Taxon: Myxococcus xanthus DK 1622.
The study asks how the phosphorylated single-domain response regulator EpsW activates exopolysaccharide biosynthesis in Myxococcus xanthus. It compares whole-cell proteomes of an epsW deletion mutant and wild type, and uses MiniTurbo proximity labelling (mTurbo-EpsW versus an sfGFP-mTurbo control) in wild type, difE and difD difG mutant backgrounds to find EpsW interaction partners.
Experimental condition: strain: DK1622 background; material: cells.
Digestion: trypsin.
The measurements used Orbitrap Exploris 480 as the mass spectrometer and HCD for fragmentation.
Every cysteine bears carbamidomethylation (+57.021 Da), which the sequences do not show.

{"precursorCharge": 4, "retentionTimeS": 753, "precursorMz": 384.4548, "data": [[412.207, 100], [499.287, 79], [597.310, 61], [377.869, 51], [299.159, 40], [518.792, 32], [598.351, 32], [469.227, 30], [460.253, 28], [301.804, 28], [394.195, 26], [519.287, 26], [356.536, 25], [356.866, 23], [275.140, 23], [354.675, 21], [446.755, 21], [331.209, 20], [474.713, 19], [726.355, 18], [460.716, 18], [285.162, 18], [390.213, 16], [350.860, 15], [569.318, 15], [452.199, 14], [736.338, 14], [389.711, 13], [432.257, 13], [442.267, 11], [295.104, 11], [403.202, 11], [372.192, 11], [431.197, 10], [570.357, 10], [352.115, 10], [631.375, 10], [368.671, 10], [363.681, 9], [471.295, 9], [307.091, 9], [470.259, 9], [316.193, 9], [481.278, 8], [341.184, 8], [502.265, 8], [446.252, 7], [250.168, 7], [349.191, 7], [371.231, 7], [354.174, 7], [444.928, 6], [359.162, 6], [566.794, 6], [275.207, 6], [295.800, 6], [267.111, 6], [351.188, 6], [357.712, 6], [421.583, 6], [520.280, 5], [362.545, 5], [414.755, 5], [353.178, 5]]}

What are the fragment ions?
[(331.209, "y(3) +VGR"), (460.253, "y(4) +E"), (597.310, "y(5) +H"), (299.159, "y(5)^2"), (726.355, "y(6) +E"), (363.681, "y(6)^2"), (412.207, "y(7)^2 +P"), (275.140, "y(7)^3"), (469.227, "y(8)^2 +N"), (371.231, "b(3) +KLE"), (442.267, "b(4) +A"), (499.287, "b(5) +G"), (598.351, "b(6) +V"), (354.675, "y(6)-H2O^2"), (403.202, "y(7)-H2O^2"), (460.716, "y(8)-NH3^2"), (481.278, "b(5)-H2O"), (471.295, "a(5)"), (267.111, "int. EH")]

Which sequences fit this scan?
#1 KLEAGVNPEHEVGR: 99%

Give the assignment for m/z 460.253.
m/z 460.253 is identified as y(4), representing the last 4 residues (EVGR), charge 1+.

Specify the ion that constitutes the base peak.
At m/z 412.207: y(7)^2, corresponding to the last 7 residues (PEHEVGR), charge 2+.

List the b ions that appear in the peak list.
b3, b4, b5 and b6.